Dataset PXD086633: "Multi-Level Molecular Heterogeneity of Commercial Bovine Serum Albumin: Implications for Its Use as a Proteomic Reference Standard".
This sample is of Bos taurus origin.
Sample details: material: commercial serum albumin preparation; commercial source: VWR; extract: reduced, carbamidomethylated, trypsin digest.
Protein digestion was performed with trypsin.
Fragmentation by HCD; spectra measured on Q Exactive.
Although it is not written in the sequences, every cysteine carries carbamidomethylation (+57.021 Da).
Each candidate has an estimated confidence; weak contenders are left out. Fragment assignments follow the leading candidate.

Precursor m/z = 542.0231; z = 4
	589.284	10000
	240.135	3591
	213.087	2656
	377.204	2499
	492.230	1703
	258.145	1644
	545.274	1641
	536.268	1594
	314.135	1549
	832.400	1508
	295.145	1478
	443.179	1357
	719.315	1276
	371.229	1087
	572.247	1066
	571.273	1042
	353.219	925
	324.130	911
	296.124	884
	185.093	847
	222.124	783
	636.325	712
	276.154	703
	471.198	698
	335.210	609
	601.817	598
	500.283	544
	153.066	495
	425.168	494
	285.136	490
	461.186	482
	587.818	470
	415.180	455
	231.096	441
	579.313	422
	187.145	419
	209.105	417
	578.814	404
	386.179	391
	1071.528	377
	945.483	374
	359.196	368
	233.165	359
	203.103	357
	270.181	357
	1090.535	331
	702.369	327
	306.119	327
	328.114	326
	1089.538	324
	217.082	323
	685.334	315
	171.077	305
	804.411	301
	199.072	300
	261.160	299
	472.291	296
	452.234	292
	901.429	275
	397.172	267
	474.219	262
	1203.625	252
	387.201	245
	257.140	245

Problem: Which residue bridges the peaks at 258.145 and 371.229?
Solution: The two peaks differ by 113.084; this matches leucine or isoleucine (L/I), residue mass 113.084.

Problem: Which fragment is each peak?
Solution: {"185.09": "int(PD-CO)", "199.07": "int(DT-H2O)", "203.10": "int(TE-CO)", "209.11": "int(HA)", "213.09": "int(PD)", "217.08": "int(DT)", "231.10": "int(TE)", "233.17": "int(LF-CO)", "240.14": "b2-H2O", "257.14": "int(FH-CO)", "258.15": "b2", "261.16": "int(LF)", "276.15": "y2", "285.14": "int(FH)", "295.15": "y5^2+", "296.12": "int(PDT-H2O)", "314.14": "int(PDT)", "324.13": "int(HAD)", "353.22": "b3-H2O", "359.20": "y3-H2O", "371.23": "b3", "377.20": "y3", "443.18": "int(PDTE)", "471.20": "int(FHAD)", "474.22": "y4-H2O", "492.23": "y4", "500.28": "b4-H2O", "536.27": "b9-H2O^2+", "545.27": "b9^2+", "571.27": "y5-H2O", "589.28": "y5", "601.82": "b10^2+", "685.33": "y6-NH3", "702.37": "y6", "1071.53": "b9-H2O", "1089.54": "b9", "1090.54": "b9 isotope"}

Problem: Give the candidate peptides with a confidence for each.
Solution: EKLFTFHADICTLPDTEK
Confidence in the match: near certain, 99%

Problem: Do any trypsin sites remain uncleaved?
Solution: 1 missed, following K2.

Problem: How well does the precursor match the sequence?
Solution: Error +5.6 ppm vs. calculated m/z 542.0200.

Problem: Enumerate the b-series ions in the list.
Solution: b2, b3, b9 and b10.